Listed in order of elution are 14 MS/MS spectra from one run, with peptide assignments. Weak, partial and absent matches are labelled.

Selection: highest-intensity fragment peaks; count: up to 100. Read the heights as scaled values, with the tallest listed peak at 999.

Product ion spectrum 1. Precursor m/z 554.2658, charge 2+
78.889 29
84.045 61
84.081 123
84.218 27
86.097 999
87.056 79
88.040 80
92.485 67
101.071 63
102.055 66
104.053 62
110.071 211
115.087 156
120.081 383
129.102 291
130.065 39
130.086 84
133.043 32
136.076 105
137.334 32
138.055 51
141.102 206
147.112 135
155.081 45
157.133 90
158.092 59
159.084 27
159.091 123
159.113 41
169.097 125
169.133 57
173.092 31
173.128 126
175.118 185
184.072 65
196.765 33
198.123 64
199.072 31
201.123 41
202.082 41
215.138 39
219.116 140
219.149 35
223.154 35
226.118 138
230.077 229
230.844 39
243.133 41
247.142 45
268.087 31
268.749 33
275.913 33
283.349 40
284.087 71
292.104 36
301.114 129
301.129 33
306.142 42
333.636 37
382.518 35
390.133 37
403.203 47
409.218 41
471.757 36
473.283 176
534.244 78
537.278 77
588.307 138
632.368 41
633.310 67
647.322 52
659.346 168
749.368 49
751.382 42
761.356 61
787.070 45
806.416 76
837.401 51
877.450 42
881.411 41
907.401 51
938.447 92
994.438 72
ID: NDAFADAVQR selected as M+1, probability 0.99
Elemental formula: C46H71N15O17
Intensity explained: 27%
Observed mass: 1106.517 Da (M+1 peak)
Ions assigned: 120.081 immonium F, 230.077 b2, 175.118 y1, 473.283 y4, 659.346 y6, 588.307 y5, 301.114 b3, 88.040 immonium D, 87.056 a1, 806.416 y7, 284.087 b3-NH3, 101.071 immonium Q, 84.045 immonium Q-NH3, 158.092 y1-NH3, 877.450 y8, 202.082 a2

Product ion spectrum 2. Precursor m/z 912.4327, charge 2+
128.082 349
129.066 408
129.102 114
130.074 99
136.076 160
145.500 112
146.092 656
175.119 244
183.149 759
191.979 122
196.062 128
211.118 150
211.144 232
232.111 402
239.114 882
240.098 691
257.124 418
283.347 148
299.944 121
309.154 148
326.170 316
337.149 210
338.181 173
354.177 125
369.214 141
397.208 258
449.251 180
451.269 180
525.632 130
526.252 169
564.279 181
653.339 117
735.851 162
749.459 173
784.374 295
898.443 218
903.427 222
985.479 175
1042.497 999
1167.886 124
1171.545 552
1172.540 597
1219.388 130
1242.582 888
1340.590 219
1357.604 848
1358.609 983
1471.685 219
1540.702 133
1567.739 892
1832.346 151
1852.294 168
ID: QQPLN[Deamidated]AEGSTNTMLYR, probability 0.99
Elemental formula: C76H122N22O28S
Mass error: -0.6 ppm
Intensity explained: 67%
Observed mass: 1822.851 Da
Ions assigned: 1042.497 y9, 1358.609 y12 isotope, 1567.739 y14, 239.114 b2-H2O, 1357.604 y12, 183.149 int(PL-CO), 240.098 b2-NH3, 1172.540 y10 isotope, 1171.545 y10, 257.124 b2, 326.170 int(PLN[Deamidated]), 784.374 y14++, 397.208 int(PLN[Deamidated]A), 175.119 y1, 211.144 int(PL), 903.427 p-H2O++, 898.443 y7, 337.149 b3-NH3, 564.279 b5-H2O, 449.251 b4-H2O, 451.269 y3, 985.479 y8, 338.181 y2, 526.252 int(PLN[Deamidated]AE), 735.851 y13++, 136.076 immonium Y, 354.177 b3

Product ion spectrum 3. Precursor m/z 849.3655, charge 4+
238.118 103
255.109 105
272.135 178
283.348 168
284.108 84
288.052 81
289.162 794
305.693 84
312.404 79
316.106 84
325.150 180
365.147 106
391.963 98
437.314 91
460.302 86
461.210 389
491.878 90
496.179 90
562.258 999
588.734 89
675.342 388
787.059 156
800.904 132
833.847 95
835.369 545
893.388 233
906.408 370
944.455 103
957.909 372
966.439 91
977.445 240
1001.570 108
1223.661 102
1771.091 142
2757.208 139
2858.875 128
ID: AVEAHIDAHYYEQEEEPTGSC[Carbamidomethyl]AAC[Carbamidomethyl]ITGDNR selected as M+1, probability 0.90
Elemental formula: C140H209N41O54S2
Intensity explained: 63%
Observed mass: 3393.433 Da (M+1 peak)
Ions assigned: 562.258 y5, 289.162 y2, 835.369 y7, 461.210 y4, 675.342 y6, 957.909 b16++, 906.408 y8, 977.445 y9, 893.388 b15++, 272.135 y2-NH3, 944.455 b9

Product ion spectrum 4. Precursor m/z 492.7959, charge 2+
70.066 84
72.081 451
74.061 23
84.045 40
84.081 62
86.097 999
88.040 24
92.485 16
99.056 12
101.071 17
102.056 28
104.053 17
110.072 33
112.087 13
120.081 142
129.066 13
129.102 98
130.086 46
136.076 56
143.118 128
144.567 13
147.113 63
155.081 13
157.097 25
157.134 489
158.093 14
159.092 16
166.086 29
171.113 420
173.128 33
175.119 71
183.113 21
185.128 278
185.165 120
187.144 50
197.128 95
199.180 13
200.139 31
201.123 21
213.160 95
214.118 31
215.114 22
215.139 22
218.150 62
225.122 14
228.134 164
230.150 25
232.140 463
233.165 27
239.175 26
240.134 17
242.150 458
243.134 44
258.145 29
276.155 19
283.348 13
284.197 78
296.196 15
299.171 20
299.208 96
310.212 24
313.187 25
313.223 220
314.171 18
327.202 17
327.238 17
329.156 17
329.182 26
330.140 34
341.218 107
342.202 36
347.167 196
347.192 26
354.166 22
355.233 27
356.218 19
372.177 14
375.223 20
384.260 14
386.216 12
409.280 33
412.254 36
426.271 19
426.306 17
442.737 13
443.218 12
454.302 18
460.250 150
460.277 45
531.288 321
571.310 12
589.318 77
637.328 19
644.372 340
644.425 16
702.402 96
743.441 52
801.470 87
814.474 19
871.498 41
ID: LGAVLALN[Deamidated]GR, probability 0.99
Elemental formula: C43H77N13O13
Mass error: +0.9 ppm
Intensity explained: 72%
Observed mass: 983.577 Da
Ions assigned: 86.097 immonium L/I, 157.134 int(LA-CO), 232.140 y2, 242.150 b3, 72.081 immonium V, 171.113 b2, 644.372 y6, 531.288 y5, 185.128 int(LA), 313.223 a4, 347.167 y3, 228.134 int(GAV), 460.250 y4, 143.118 a2, 185.165 int(VL-CO), 341.218 b4, 213.160 int(VL), 284.197 int(AVL), 175.119 y1, 743.441 y7, 871.498 y9, 330.140 y3-NH3, 355.233 int(AVLA), 215.114 y2-NH3, 814.474 y8, 454.302 b5, 329.156 y3-H2O, 101.071 int(GA-CO), 426.306 a5, 158.093 y1-NH3, 112.087 immonium R-NH3, 129.066 int(GA)

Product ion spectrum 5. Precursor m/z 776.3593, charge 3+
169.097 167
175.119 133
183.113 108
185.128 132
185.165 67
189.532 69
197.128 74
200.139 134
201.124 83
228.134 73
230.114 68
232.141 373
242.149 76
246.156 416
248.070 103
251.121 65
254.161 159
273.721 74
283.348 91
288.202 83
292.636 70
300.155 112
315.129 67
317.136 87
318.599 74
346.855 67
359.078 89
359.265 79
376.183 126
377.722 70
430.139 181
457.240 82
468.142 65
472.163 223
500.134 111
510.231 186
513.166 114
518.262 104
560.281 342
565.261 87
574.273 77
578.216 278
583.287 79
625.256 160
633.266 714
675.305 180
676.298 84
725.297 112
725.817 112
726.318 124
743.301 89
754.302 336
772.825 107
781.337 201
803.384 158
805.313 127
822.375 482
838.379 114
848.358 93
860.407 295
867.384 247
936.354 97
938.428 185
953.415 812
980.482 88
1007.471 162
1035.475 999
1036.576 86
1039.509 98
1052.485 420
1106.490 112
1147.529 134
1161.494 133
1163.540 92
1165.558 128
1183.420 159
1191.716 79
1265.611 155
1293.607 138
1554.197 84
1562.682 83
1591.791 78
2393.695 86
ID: IASGQGSSC[Carbamidomethyl]GQQLVMFDAQDAR selected as M+1, probability 0.99
Elemental formula: C94H152N30O35S2
Intensity explained: 26%
Observed mass: 2326.056 Da (M+1 peak)
Ions assigned: 953.415 y8, 822.375 y7, 1052.485 y9, 246.156 y2, 560.281 y5, 675.305 y6, 175.119 y1, 1161.494 b12, 185.128 b2, 1165.558 y10, 848.358 b9, 457.240 b5, 583.287 y10++, 315.129 int(DAQ)

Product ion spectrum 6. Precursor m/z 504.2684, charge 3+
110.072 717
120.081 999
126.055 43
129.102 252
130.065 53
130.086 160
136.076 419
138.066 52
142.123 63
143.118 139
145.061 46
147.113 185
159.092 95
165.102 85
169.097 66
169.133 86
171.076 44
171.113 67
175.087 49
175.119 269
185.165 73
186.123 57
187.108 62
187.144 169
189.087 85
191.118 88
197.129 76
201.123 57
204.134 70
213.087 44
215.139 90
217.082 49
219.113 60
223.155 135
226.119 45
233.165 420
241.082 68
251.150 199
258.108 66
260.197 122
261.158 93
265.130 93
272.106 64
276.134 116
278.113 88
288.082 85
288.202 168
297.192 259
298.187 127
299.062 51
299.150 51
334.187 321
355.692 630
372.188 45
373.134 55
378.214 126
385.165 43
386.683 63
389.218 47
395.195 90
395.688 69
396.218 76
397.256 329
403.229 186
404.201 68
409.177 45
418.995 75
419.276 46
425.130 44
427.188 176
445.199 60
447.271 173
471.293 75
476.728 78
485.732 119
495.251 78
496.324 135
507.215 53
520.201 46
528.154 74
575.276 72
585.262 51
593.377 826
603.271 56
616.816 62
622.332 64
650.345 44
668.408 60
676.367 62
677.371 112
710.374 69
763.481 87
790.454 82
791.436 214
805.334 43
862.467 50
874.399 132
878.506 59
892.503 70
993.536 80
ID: LFQEDN[Deamidated]GLPVHIK, probability 0.99
Elemental formula: C69H107N17O21
Mass error: +0.4 ppm
Intensity explained: 44%
Observed mass: 1509.783 Da
Ions assigned: 120.081 immonium F, 593.377 y5, 110.072 immonium H, 233.165 a2, 397.256 y3, 334.187 int(PVH), 297.192 y5++, 129.102 y1-H2O, 147.113 y1, 447.271 int(LPVH), 130.086 y1-NH3, 496.324 y4, 260.197 y2, 261.158 b2, 763.481 y7, 288.082 int(DN[Deamidated]G), 993.536 y9, 616.816 y11-H2O++, 878.506 y8, 373.134 int(QED), 389.218 b3, 520.201 int(FQED), 372.188 b3-NH3, 805.334 b7

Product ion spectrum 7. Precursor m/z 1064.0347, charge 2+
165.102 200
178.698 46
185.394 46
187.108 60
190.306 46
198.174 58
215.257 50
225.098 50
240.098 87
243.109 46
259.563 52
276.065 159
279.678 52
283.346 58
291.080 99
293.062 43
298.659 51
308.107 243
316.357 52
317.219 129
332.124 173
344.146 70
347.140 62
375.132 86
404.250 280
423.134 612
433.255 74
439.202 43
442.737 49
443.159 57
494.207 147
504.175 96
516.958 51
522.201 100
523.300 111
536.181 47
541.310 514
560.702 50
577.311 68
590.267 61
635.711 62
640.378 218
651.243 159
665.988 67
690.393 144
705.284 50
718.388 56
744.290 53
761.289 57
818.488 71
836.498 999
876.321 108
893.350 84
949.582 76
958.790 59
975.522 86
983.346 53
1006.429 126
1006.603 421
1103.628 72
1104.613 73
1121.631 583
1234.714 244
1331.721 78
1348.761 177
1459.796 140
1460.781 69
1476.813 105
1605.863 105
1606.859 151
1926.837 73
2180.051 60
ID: FC[Carbamidomethyl]DVEQNLN[Deamidated]GIPVVHSGLK, probability 0.99
Elemental formula: C93H147N25O30S
Mass error: +3.9 ppm
Intensity explained: 74%
Observed mass: 2126.055 Da
Ions assigned: 836.498 y8, 423.134 b3, 1121.631 y11, 541.310 y5, 1006.603 y10, 404.250 y4, 1234.714 y12, 308.107 b2, 640.378 y6, 1348.761 y13, 276.065 int(C[Carbamidomethyl]D), 651.243 b5, 1606.859 y15 isotope, 494.207 a4, 1459.796 y14-NH3, 317.219 y3, 1006.429 b8, 523.300 y5-H2O, 876.321 b7-NH3, 1476.813 y14, 1605.863 y15, 522.201 b4, 504.175 int(C[Carbamidomethyl]DVE), 375.132 int(C[Carbamidomethyl]DV), 893.350 b7, 1331.721 y13-NH3, 949.582 y9, 433.255 int(PVVH), 1104.613 y11-NH3, 1103.628 y11-H2O, 818.488 y8-H2O, 344.146 int(DVE), 577.311 int(PVVHSG), 761.289 b6-H2O, 225.098 int(HS), 243.109 int(QN)

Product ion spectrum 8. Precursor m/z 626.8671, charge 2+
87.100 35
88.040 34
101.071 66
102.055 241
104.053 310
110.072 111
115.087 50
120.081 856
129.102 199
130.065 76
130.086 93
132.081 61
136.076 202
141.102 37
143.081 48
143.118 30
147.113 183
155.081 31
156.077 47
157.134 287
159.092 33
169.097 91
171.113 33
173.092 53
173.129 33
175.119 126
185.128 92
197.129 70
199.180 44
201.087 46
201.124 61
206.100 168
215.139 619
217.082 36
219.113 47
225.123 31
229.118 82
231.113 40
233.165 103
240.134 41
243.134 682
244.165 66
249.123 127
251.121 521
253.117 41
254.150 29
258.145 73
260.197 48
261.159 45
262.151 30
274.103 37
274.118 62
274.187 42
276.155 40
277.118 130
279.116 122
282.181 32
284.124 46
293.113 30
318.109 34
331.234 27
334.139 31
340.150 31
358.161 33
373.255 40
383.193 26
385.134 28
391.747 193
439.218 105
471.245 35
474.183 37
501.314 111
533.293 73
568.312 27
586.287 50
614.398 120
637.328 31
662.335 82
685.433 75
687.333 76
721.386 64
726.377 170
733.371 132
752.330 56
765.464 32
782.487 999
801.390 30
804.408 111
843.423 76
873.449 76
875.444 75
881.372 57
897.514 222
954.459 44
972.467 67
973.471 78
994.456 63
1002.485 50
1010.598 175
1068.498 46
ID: LEIDPAIQVVR, probability 0.99
Elemental formula: C56H97N15O17
Mass error: +0.8 ppm
Intensity explained: 36%
Observed mass: 1251.720 Da
Termini: one end was not made by the enzyme
Ions assigned: 782.487 y7, 243.134 b2, 215.139 a2, 102.055 immonium E, 897.514 y8, 391.747 y7++, 1010.598 y9, 175.119 y1, 614.398 y5, 501.314 y4, 685.433 y6, 101.071 immonium Q, 284.124 int(DPA), 274.187 y2, 373.255 y3, 471.245 b4, 88.040 immonium D, 358.161 int(EID), 765.464 y7-NH3, 282.181 int(PAI), 340.150 int(EID-H2O), 225.123 b2-H2O

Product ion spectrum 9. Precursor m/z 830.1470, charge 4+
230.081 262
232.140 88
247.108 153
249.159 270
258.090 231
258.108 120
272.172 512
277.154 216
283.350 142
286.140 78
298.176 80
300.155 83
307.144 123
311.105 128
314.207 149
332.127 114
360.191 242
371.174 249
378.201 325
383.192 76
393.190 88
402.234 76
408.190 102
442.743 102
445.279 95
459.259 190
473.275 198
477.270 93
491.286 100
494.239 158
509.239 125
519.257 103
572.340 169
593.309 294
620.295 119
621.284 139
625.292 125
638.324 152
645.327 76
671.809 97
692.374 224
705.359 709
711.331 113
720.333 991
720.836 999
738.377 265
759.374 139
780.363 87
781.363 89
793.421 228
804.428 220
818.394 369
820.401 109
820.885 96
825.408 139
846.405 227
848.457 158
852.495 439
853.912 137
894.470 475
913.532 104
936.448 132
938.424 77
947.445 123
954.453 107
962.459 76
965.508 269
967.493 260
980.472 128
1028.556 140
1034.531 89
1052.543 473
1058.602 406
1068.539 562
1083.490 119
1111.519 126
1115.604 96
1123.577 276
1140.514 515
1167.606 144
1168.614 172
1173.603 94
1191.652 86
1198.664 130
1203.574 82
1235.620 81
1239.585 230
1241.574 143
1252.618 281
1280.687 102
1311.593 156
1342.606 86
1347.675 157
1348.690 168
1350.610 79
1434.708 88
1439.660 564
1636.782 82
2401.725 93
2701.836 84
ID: MDKEYLSLMAELGEAPVPTSGGGHSSTQGGGPR selected as M+1, probability 0.90
Elemental formula: C139H222N40O50S2
Intensity explained: 30%
Observed mass: 3316.559 Da (M+1 peak)
Ions assigned: 720.836 y16++ isotope, 720.333 y16++, 1439.660 y16, 272.172 y2, 818.394 y18++, 846.405 y9, 1311.593 b11, 314.207 int(LSL), 621.284 y14++, 759.374 y8, 853.912 y19++, 980.472 b8, 1111.519 b9, 258.108 int(GEA), 332.127 int(MAE), 711.331 y16-H2O++, 671.809 y15++, 477.270 int(YLSL), 781.363 b6 isotope, 780.363 b6, 1342.606 y15, 300.155 int(ELG), 298.176 int(VPT), 286.140 int(PTS), 938.424 y21-NH3++, 962.459 b8-H2O

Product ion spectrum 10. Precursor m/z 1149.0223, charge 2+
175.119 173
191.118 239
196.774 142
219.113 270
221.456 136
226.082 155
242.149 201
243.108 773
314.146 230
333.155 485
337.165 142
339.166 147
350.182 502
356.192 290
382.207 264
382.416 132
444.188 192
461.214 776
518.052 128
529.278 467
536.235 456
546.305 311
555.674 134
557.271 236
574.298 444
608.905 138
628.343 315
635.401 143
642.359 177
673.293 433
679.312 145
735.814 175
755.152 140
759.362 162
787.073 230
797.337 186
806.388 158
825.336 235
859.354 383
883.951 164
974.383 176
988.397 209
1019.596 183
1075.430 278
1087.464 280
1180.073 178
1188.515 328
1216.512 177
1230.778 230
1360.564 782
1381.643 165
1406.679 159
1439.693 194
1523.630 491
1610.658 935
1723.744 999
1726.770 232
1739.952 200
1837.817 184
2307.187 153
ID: FANQILSYGSELDADHPGFTD, probability 0.99
Elemental formula: C102H145N25O36
Mass error: +0.7 ppm
Intensity explained: 56%
Observed mass: 2296.030 Da
Termini: one end was not made by the enzyme
Ions assigned: 1723.744 y16, 1610.658 y15, 1360.564 y13, 461.214 b4, 243.108 int(NQ), 1523.630 y14, 333.155 b3, 536.235 y5, 574.298 b5, 673.293 y6, 859.354 y8, 546.305 a5, 356.192 int(NQI), 1087.464 y10, 219.113 b2, 191.118 a2, 557.271 b5-NH3, 314.146 int(ANQ), 242.149 int(QI), 444.188 b4-NH3, 1216.512 y11, 974.383 y9

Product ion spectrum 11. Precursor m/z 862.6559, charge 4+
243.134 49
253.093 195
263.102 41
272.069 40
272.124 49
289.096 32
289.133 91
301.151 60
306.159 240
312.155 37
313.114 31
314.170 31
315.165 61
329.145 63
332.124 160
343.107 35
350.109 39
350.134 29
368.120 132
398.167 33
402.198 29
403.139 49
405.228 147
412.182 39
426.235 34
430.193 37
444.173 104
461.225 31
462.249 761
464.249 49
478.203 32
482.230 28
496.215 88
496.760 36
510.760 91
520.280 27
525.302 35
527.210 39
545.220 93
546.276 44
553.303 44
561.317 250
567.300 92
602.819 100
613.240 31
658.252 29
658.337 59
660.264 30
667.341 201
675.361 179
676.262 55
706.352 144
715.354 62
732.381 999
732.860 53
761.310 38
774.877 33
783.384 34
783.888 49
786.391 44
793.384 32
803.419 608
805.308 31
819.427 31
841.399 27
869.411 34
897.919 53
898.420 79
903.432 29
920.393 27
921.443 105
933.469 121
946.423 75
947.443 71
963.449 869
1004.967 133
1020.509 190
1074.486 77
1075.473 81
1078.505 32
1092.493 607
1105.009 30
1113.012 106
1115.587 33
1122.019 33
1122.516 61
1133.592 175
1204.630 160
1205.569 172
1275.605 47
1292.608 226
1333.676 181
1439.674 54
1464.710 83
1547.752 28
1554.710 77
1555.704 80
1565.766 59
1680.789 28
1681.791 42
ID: DHDKPISQVLAEMTN[Deamidated]GGVDFSLEC[Carbamidomethyl]AGNVGVMR, probability 0.98
Elemental formula: C144H231N41O51S3
Mass error: +1.2 ppm
Intensity explained: 87%
Observed mass: 3446.594 Da
Ions assigned: 732.381 y7, 963.449 y9, 462.249 y4, 803.419 y8, 1092.493 y10, 561.317 y5, 306.159 y2, 1292.608 y12, 667.341 b12++, 253.093 b2, 1020.509 b9, 1333.676 b12, 675.361 y6, 1133.592 b10, 1205.569 y11, 332.124 int(DFS-H2O), 1204.630 b11, 405.228 y3, 706.352 b6, 1004.967 b19++, 368.120 b3, 1113.012 b21-H2O++, 921.443 b8, 602.819 b11++, 567.300 b10++, 510.760 b9++, 289.133 y2-NH3, 496.215 b4, 1464.710 b13, 1075.473 y10-NH3, 1555.704 y14 isotope, 898.420 b17++ isotope, 1554.710 y14, 1074.486 y10-H2O, 946.423 y9-NH3, 329.145 int(N[Deamidated]GGV), 715.354 y7-NH3, 1122.516 b21++ isotope, 315.165 int(SQV), 658.337 y6-NH3, 1565.766 b14, 1439.674 y13, 732.860 b13++, 897.919 b17++, 243.134 int(LE), 783.888 b14++ isotope, 272.124 int(GVD), 403.139 int(C[Carbamidomethyl]AGN), 786.391 y8-NH3, 1681.791 b15 isotope, 263.102 int(DF), 350.109 b3-H2O, 525.302 int(PISQV), 783.384 b14++, 426.235 int(PISQ), 869.411 b16++, 1122.019 b21++, 774.877 b14-NH3++, 1115.587 b10-H2O, 793.384 b7, 289.096 int(C[Carbamidomethyl]AG), 1078.505 b20++, 478.203 b4-H2O, 461.225 b8++, 314.170 int(LAE), 350.134 int(DFS), 903.432 b8-H2O, 1547.752 b14-H2O, 1680.789 b15, 482.230 y9++

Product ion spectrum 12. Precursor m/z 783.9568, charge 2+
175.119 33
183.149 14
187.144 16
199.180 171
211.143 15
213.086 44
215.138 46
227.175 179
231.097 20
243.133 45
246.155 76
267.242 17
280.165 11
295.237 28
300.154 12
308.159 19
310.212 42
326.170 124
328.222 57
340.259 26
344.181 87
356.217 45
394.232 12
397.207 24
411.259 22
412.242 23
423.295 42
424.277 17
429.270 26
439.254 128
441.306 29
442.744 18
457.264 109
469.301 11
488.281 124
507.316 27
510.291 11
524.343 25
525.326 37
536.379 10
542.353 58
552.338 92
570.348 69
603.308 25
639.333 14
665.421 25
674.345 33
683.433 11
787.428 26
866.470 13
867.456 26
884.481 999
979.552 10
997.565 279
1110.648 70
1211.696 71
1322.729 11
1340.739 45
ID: LLETLLPLADLEAR, probability 0.75
Observed mass: 1565.899 Da
Ions assigned: 884.481 y8, 997.565 y9, 227.175 b2, 199.180 a2, 439.254 b4-H2O, 326.170 int(LET-H2O), 488.281 y4, 457.264 b4, 552.338 b5-H2O, 344.181 int(LET), 246.155 y2, 1211.696 y11, 1110.648 y10, 570.348 b5, 542.353 a5, 328.222 a3, 215.138 int(TL), 1340.739 y12, 243.133 int(LE), 356.217 b3, 213.086 int(ET-H2O), 674.345 y6, 175.119 y1, 429.270 a4, 787.428 y7, 867.456 y8-NH3, 603.308 y5, 665.421 b6-H2O, 397.207 int(PLAD), 231.097 int(ET), 442.744 y8++, 187.144 int(TL-CO), 211.143 int(LP), 183.149 int(LP-CO), 639.333 int(PLADLE), 866.470 y8-H2O, 300.154 int(LAD), 510.291 int(PLADL), 683.433 b6, 1322.729 y12-H2O, 979.552 y9-H2O

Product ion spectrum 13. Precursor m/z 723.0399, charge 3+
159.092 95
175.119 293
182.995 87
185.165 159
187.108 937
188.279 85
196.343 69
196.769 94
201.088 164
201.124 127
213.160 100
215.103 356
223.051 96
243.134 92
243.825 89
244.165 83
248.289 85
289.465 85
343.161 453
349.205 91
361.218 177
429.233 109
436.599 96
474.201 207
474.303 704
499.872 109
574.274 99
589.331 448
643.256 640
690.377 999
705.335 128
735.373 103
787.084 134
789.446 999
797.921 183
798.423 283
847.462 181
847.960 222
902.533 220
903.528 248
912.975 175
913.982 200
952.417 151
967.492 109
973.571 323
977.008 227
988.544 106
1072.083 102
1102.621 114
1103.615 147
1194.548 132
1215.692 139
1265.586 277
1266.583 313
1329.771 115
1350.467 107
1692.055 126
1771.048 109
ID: no peptide assigned
Observed mass: 2166.098 Da

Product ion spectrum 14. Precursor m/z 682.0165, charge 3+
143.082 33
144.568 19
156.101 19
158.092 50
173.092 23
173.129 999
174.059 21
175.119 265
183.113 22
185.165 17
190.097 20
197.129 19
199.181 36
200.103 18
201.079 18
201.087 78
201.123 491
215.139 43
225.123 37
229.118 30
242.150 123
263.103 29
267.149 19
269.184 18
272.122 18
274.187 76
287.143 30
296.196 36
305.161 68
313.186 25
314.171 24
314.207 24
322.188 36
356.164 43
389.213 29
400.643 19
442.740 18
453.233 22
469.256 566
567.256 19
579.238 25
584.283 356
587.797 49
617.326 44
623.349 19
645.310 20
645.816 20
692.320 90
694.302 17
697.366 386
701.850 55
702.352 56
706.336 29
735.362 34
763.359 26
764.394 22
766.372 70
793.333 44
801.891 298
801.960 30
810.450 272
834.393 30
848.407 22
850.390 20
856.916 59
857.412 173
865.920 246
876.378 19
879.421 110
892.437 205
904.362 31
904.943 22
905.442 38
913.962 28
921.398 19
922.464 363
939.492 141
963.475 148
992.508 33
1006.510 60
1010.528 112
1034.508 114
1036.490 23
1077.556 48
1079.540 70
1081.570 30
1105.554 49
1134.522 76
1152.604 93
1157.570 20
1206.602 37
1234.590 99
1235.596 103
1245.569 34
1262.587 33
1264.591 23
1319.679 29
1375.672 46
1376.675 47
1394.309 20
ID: TVIQAEIDAAAELIDFFR and a sodium ion in place of a proton (+21.982 Da), position not fixed by the fragments, probability 0.90
Observed mass: 2043.028 Da
Ions assigned: 173.129 a2, 469.256 y3, 201.123 b2, 697.366 y5, 922.464 y16++, 584.283 y4, 801.891 y14++, 810.450 y6, 175.119 y1, 865.920 y15++, 892.437 b8, 857.412 y15-NH3++, 963.475 b9, 939.492 y7, 242.150 int(IQ), 1034.508 b10, 1010.528 y8, 1235.596 b12 isotope, 1234.590 b12, 1152.604 y10, 201.087 int(AE), 766.372 y13++, 305.161 y2-NH3, 1006.510 a10, 856.916 y15-H2O++, 702.352 y12++ isotope, 701.850 y12++, 158.092 y1-NH3, 1105.554 b11, 1077.556 a11, 1206.602 a12, 296.196 b3-H2O, 322.188 y2, 143.082 int(AA), 229.118 int(ID), 1081.570 y9, 263.103 int(DF), 313.186 int(IQA), 314.207 b3, 314.171 int(AEI), 173.092 int(AE-CO), 183.113 b2-H2O, 645.816 y11++ isotope, 645.310 y11++, 567.256 y4-NH3, 272.122 int(AAE), 200.103 int(QA)

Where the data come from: The sample material stems from Dicentrarchus labrax. European seabass juveniles were fed plant-based diets with four dietary methionine levels (0.77%, 1%, 1.36% and 1.66% w/w; 1% is the reference diet) for 85 days in triplicate tanks. Liver proteomes of three fish per tank (nine per diet) were compared by label-free shotgun proteomics to assess the hepatic response to methionine supplementation. The sample: material: liver; time: 85 days of feeding. Enzyme used for proteolysis: trypsin. Which instrument? Q Exactive.